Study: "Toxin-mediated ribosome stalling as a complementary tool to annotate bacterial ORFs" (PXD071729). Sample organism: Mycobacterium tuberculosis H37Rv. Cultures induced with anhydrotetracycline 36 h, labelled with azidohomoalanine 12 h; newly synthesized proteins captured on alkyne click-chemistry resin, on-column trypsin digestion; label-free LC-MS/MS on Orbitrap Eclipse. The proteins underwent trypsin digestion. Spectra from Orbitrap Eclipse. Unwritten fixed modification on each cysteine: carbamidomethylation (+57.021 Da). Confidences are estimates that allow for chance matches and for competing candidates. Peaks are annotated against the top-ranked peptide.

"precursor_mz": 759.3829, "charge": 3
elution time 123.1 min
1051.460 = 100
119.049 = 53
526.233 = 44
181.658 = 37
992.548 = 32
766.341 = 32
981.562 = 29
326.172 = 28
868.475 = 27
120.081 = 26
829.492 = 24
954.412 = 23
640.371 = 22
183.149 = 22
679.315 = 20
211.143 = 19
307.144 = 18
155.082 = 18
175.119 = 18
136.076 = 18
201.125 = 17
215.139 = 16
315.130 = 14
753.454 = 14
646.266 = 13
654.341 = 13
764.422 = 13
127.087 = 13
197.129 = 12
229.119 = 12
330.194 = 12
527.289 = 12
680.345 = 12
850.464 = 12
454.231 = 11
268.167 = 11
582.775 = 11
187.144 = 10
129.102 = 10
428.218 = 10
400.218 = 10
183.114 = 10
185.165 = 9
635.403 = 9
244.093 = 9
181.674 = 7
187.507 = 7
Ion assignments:
307.144 y2 +CK
679.315 y6
766.341 y7 +S
954.412 y9 +GM
1051.460 y10 +P
526.233 y10++
582.775 y11++ +L
315.130 b4
428.218 b5 +I
527.289 b6 +V
640.371 b7 +L
753.454 b8 +L
868.475 b9 +D
981.562 b10 +L
129.102 y1-H2O
850.464 b9-H2O
400.218 a5
127.087 int(PG-CO)
155.082 int(PG)
183.149 int(LP-CO)
201.125 int(DI-CO)
211.143 int(LP)
229.119 int(DI)
244.093 int(GAD)
268.167 int(LPG)
Ranked matches:
1. AGADIVLLDLMLPGMSGTDVCK | almost certain
Modifications: only the fixed ones
Precursor error: +0.3 ppm
Explained intensity: 58%
Cleavages seen: 13 of 21
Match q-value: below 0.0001
Protein's organism: Mycobacterium tuberculosis
Stretches of unproven order: A1-D4, G14-M15, G17-V20, C21-K22